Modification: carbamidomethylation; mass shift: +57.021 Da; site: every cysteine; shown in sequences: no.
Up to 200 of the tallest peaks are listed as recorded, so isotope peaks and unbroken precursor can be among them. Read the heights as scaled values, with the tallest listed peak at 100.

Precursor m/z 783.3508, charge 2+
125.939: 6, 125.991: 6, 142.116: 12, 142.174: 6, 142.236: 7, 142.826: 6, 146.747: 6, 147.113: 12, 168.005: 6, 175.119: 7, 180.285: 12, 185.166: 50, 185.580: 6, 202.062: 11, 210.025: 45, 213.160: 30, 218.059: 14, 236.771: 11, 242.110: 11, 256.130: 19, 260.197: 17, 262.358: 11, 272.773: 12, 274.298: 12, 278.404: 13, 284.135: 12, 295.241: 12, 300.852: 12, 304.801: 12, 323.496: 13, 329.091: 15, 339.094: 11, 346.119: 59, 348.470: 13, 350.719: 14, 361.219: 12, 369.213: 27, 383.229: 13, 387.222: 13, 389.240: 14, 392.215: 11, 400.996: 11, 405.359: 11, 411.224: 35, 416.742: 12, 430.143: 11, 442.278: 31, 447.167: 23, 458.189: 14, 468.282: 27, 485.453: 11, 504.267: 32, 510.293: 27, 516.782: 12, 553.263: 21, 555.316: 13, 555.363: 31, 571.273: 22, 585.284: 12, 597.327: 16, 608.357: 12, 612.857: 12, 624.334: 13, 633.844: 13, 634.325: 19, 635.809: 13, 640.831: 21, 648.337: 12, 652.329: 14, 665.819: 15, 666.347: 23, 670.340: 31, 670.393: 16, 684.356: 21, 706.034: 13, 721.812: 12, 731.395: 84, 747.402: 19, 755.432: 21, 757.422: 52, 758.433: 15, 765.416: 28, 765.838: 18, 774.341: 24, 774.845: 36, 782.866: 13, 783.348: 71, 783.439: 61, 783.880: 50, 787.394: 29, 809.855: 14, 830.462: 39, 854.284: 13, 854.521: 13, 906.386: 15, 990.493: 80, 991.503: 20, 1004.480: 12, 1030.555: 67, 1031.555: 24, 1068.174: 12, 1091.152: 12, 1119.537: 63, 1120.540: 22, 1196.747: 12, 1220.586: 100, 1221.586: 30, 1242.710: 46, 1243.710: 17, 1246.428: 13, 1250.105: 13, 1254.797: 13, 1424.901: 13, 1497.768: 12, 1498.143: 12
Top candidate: CGQTECVGGIDELK, 0.99
Modifications: only the fixed ones; Molecular formula: C62H104N18O25S2; Theoretical neutral mass: 1564.6861 Da; Protein match: Isoleucine--tRNA ligase (ileS, Q3ZY20); Residues: 496-509; Taxon: Dehalococcoides mccartyi; Neutral mass: 1564.687 Da; Order not fixed by the main ion series: C1-G2, G8-I10
Peaks accounted for:
- 147.113: y1
- 218.059: b2
- 260.197: y2
- 329.091: b3-NH3
- 346.119: b3
- 389.240: y3
- 430.143: b4-NH3
- 447.167: b4
- 504.267: y4
- 665.819: y12-H2O++
- 731.395: y7
- 774.341: precursor-H2O++
- 774.845: precursor-NH3++
- 783.348: precursor++
- 830.462: y8
- 990.493: y9
- 991.503: y9 iso1
- 1119.537: y10
- 1120.540: y10 iso1
- 1220.586: y11
- 1221.586: y11 iso1

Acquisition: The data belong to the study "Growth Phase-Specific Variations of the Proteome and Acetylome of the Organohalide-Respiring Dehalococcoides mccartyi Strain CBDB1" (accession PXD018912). Biological source: Dehalococcoides mccartyi CBDB1. Urea lysis with freeze/thaw and sonication, DTT/IAA, trypsin digestion, C18 desalting; acetyl-lysine peptides enriched with PTMScan antibody beads; nanoLC C18 100 min gradient, Orbitrap Fusion or Q Exactive HF, HCD data-dependent acquisition. The peptides result from digestion with trypsin.